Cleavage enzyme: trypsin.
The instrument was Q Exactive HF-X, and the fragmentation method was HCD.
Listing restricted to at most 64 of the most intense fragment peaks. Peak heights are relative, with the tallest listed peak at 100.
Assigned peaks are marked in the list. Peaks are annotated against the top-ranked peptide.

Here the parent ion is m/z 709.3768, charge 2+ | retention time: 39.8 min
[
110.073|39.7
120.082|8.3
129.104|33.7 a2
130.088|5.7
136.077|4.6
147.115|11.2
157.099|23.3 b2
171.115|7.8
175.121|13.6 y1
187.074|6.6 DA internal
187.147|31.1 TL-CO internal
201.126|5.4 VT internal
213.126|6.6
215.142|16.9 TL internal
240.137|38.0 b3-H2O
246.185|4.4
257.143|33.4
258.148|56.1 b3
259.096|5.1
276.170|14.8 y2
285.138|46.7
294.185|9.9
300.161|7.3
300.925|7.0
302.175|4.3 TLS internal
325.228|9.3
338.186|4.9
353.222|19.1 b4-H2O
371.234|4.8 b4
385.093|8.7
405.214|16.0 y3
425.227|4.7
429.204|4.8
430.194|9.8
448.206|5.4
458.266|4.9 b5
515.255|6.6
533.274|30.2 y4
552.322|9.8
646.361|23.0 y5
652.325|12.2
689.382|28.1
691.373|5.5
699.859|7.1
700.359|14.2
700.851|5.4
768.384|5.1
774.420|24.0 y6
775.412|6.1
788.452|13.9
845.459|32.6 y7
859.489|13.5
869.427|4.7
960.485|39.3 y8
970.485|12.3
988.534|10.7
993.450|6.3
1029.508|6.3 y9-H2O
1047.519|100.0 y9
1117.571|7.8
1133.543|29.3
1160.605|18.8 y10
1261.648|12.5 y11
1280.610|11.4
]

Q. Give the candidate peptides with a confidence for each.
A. GVTLSDAQIQETR - 99%
Further peaks fit a co-eluting peptide: LGEEEAVHTLYR/2 at m/z 708.87, with 171.12 b2 | 300.16 b3 | 338.19 y2 | 429.20 b4 | 552.32 y4 | 689.38 y5 | 788.45 y6 | 859.49 y7 | 988.53 y8 | 1117.57 y9